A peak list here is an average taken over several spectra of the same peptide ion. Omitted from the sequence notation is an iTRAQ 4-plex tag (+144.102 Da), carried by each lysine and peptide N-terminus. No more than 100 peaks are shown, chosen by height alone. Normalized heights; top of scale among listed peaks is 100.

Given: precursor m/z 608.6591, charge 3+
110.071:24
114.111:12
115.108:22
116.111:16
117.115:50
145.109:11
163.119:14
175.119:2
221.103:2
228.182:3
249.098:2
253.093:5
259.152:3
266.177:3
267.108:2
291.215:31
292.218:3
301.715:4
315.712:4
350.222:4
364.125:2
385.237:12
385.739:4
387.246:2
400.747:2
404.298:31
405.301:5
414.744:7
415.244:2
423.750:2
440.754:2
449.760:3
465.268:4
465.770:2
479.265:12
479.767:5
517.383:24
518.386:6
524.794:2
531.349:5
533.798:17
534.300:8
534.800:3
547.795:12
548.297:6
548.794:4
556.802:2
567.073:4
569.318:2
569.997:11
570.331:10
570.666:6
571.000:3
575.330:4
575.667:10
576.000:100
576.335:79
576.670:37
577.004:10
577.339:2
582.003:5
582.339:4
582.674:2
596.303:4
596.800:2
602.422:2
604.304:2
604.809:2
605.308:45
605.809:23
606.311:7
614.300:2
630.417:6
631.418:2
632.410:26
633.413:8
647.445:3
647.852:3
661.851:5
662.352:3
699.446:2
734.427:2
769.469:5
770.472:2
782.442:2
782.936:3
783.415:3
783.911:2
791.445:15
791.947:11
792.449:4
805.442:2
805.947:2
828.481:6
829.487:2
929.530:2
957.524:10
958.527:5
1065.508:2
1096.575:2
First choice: NKVS[Phospho]EEHDILK, probability 0.99
PTMs: phosphorylation on S4
Theoretical neutral mass: 1822.9555 Da
Share of listed intensity explained: 78%
From protein: Hematopoietic lineage cell-specific protein (Hcls1, P49710)
Location: 59-69
Marked peaks: 291.215 -> y1, 404.298 -> y2, 517.383 -> y3, 632.410 -> y4, 769.469 -> y5, 385.237 -> y5++, 449.760 -> y6++, 783.415 -> y10++, 259.152 -> b1, 531.349 -> b2, 266.177 -> b2++, 630.417 -> b3, 315.712 -> b3++, 440.754 -> y6-H2O++, 1096.575 -> y8-H3PO4, 734.427 -> y10-H3PO4++, 350.222 -> b4-H3PO4++, 828.481 -> b5-H3PO4, 414.744 -> b5-H3PO4++, 957.524 -> b6-H3PO4, 479.265 -> b6-H3PO4++, 547.795 -> b7-H3PO4++, 605.308 -> b8-H3PO4++, 661.851 -> b9-H3PO4++, 602.422 -> a3, 576.000 -> p-H3PO4+++, 249.098 -> internal-EH-H2O, 253.093 -> internal-HD, 267.108 -> internal-EH, 110.071 -> Imm-H, 145.109 -> tag ion, 114.111 -> reporter, 115.108 -> reporter, 116.111 -> reporter, 117.115 -> reporter, 292.218 -> y1 M+1, 385.739 -> y5++ M+1, 405.301 -> y2 M+1, 415.244 -> b5-H3PO4++ M+1, 479.767 -> b6-H3PO4++ M+1, 518.386 -> y3 M+1, 548.297 -> b7-H3PO4++ M+1, 548.794 -> b7-H3PO4++ M+2, 576.335 -> p-H3PO4+++ M+1, 576.670 -> p-H3PO4+++ M+2, 577.004 -> p-H3PO4+++ M+3, 605.809 -> b8-H3PO4++ M+1, 606.311 -> b8-H3PO4++ M+2, 631.418 -> b3 M+1, 633.413 -> y4 M+1, 662.352 -> b9-H3PO4++ M+1, 770.472 -> y5 M+1, 783.911 -> y10++ M+1, 829.487 -> b5-H3PO4 M+1, 958.527 -> b6-H3PO4 M+1

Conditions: Biological source: Mus musculus. Fragmentation: HCD.